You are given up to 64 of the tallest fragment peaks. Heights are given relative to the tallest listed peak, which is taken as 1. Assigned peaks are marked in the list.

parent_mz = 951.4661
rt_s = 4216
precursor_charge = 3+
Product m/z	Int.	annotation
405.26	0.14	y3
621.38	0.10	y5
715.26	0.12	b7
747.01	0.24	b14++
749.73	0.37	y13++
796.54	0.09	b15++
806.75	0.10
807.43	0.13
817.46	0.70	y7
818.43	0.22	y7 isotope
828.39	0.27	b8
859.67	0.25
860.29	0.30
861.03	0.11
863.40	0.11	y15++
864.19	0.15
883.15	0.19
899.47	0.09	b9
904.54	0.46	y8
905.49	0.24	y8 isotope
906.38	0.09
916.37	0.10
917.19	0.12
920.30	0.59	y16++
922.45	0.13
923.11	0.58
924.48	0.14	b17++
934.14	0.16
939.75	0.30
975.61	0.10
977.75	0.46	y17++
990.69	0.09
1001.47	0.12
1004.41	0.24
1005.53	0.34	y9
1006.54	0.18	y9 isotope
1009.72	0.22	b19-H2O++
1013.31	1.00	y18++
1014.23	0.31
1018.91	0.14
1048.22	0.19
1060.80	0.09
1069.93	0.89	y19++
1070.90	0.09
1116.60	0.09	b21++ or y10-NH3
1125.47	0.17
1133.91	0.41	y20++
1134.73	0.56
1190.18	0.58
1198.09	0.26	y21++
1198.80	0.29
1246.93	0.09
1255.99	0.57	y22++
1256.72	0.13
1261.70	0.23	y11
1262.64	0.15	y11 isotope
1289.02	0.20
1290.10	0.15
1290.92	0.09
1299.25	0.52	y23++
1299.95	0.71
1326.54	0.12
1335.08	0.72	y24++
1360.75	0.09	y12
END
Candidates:
  SPASDQEIADLLDHVQQTSPVTDMVR, near certain, 99%
Elemental formula: C119H194N34O45S; Precursor mass error: +3.7 ppm; Share of listed intensity explained: 58%; Cleavages seen: 18 of 25; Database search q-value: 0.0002; Protein's organism: Acidithiobacillus caldus; Neutral mass: 2851.376 Da

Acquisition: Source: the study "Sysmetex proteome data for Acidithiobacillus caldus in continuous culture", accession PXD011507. This one is from Acidithiobacillus caldus. Sample conditions: strain: DSM 8584; genome: GCF_000175575.2; setting: axenic continuous culture, 38 °C; medium: Mackintosh basal salt medium with 5 mM potassium tetrathionate, pH 2.0. The protease here was trypsin. Instrument: LTQ Orbitrap Elite (fragmentation by CID). MS2 resolution: low (0.5 m/z tolerance).